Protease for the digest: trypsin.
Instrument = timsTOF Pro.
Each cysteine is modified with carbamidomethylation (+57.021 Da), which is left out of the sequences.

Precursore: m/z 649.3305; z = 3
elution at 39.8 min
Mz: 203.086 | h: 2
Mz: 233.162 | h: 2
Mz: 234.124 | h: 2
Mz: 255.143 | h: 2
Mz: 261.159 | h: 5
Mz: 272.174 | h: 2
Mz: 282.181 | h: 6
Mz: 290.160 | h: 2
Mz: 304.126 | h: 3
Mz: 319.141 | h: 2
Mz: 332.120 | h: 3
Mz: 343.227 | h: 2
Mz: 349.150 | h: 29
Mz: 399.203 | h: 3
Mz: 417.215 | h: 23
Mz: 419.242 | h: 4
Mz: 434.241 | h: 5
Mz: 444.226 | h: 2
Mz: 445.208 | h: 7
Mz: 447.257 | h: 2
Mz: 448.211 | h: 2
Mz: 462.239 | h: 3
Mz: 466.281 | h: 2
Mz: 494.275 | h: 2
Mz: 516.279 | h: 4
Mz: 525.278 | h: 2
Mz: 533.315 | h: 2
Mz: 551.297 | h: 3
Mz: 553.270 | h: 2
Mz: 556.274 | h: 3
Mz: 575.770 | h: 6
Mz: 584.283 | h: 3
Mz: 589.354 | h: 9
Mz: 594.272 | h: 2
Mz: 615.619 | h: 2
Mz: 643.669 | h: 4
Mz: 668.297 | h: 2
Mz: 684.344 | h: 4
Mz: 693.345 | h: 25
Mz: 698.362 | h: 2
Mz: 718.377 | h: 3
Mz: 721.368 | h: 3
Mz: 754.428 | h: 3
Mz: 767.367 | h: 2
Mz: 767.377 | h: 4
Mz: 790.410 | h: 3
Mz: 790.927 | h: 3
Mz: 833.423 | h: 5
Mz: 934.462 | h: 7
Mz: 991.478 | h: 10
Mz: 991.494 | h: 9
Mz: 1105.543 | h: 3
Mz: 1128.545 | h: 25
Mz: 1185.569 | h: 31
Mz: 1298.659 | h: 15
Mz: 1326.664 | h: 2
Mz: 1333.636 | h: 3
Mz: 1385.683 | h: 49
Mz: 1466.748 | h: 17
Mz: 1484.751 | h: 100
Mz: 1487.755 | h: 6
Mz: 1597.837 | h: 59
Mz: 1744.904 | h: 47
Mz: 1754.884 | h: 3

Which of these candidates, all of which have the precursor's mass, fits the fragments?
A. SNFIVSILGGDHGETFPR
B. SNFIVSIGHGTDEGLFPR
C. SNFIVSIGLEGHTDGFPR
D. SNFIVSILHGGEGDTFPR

Answer B: SNFIVSIGHGTDEGLFPR. Matched b and y ions: 11 for A, 18 for B, 12 for C and 11 for D.

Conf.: secure, 99%
Peak annotations: {"255.143": "y2-NH3", "261.159": "int(FI)", "272.174": "y2", "332.120": "b3-NH3", "349.150": "b3", "417.215": "y7 2+", "419.242": "y3", "434.241": "a4", "444.226": "b4-H2O", "445.208": "b4-NH3", "462.239": "b4", "584.283": "y11-H2O 2+", "589.354": "y5", "684.344": "y13-H2O 2+", "693.345": "y13 2+", "718.377": "y6", "790.410": "y15-H2O 2+", "833.423": "y7", "934.462": "y8", "991.478": "y9", "1128.545": "y10", "1185.569": "y11", "1298.659": "y12", "1385.683": "y13", "1466.748": "y14-H2O", "1484.751": "y14", "1597.837": "y15", "1744.904": "y16"}